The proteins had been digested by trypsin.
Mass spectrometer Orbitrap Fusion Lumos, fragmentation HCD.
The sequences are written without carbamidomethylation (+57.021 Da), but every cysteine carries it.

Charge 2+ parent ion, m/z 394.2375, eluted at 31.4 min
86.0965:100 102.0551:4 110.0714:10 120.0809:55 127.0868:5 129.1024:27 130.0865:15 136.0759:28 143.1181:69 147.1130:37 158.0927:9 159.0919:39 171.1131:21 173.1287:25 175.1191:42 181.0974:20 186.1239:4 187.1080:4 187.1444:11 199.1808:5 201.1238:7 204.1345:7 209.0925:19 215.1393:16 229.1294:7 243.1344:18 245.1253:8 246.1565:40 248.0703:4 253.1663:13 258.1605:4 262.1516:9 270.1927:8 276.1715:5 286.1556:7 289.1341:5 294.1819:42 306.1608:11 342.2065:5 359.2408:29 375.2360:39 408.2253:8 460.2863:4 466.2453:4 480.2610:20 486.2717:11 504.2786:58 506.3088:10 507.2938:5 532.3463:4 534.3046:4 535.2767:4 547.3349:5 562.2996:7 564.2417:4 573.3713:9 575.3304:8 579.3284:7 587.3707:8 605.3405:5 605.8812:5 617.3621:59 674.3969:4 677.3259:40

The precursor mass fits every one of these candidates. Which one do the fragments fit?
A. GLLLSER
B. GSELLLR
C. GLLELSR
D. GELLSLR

GLLELSR (C). Matching b and y ions: 4 for A, 1 for B, 6 for C and 2 for D.

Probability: 85%
Other candidates: GILESLR (15%)
Peak labels under the best match:
86.0965,immonium L/I
102.0551,immonium E
143.1181,a2
158.0927,y1-17
171.1131,b2
175.1191,y1
245.1253,y2-17
262.1516,y2
375.2360,y3
486.2717,y4-18
504.2786,y4
617.3621,y5
Looks chimeric with: RFVTAVVGFGK, charge 3, m/z 394.23; its peaks: y1 147.1130, y2 204.1345, y4 408.2253, y5 507.2938, b5 575.3304, b6 674.3969